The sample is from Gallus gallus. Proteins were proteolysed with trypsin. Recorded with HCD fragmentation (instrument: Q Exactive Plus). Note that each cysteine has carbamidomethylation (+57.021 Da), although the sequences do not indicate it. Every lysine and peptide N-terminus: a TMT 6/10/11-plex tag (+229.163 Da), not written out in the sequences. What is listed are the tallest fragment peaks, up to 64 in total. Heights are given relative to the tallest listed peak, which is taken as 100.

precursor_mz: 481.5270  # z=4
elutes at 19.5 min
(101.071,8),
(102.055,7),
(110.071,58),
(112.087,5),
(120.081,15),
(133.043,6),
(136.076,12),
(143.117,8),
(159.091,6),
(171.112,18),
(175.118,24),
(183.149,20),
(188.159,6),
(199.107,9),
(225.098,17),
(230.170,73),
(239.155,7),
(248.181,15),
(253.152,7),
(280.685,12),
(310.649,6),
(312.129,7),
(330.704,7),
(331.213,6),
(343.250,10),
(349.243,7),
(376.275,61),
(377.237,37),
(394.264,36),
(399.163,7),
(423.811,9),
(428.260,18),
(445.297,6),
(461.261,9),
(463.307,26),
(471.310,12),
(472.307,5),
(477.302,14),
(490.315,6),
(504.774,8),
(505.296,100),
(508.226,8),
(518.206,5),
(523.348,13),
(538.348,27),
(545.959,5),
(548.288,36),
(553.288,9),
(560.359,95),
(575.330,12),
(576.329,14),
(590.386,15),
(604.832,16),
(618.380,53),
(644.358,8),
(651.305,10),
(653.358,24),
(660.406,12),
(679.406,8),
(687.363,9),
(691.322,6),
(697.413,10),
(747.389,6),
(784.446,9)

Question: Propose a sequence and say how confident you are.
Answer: FQLPISSHSHPSK [99%]

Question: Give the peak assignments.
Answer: 101.071 [Imm-Q] | 110.071 [Imm-H] | 120.081 [Imm-F] | 225.098 [internal-SH] | 230.170 [intact tag] | 280.685 [y3++] | 312.129 [internal-SSH] | 349.243 [a1] | 376.275 [y1] | 377.237 [b1] | 399.163 [internal-SSHS] | 445.297 [y2-H2O] | 461.261 [y6++] | 463.307 [y2] | 477.302 [a2] | 504.774 [y7++] | 505.296 [b2] | 548.288 [y8++] | 560.359 [y3] | 590.386 [a3] | 604.832 [y9++] | 618.380 [b3] | 644.358 [y10-H2O++] | 653.358 [y10++] | 679.406 [y4-H2O] | 697.413 [y4] | 784.446 [y5]